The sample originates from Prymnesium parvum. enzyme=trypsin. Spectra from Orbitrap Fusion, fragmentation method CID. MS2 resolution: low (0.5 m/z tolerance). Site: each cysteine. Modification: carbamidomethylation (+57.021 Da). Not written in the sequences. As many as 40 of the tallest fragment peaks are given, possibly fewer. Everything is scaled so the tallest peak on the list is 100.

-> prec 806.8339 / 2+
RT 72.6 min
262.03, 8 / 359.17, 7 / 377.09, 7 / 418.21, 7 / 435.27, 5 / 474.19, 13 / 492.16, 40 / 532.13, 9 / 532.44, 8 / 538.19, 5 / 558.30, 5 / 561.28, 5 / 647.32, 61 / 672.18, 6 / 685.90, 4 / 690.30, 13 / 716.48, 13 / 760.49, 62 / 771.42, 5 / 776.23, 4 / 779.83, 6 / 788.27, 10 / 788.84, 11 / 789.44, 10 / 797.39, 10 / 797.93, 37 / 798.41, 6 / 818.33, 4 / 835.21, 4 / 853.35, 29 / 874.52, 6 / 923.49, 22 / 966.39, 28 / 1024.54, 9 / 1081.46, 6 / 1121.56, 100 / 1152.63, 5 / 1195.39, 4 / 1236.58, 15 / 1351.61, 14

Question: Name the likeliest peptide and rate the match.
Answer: CTDDPTYIDNGWR - 99%

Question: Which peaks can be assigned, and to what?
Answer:
b2+: 262.03
b3-H2O+: 359.17
b3+: 377.09
y3+: 418.21
b4-H2O+: 474.19
b4+: 492.16
y4+: 532.13
y5+: 647.32
b6-H2O+: 672.18
b6+: 690.30
y6+: 760.49
prec-H2O++: 797.93
b7-H2O+: 835.21
b7+: 853.35
y7+: 923.49
b8+: 966.39
y8+: 1024.54
b9+: 1081.46
y9+: 1121.56
b10+: 1195.39
y10+: 1236.58
y11+: 1351.61

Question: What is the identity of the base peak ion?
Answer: Ion: y9+. m/z: 1121.56. Corresponds to the last 9 residues (PTYIDNGWR), charge 1+.

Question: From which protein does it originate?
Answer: Uncharacterized protein (AB1Y20_009336, A0AB34K5E0), residues 142 to 154.

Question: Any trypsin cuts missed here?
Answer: None present.

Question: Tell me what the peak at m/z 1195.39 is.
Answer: mz=1195.39; ion=b10+; description=the first 10 residues (CTDDPTYIDN), charge 1+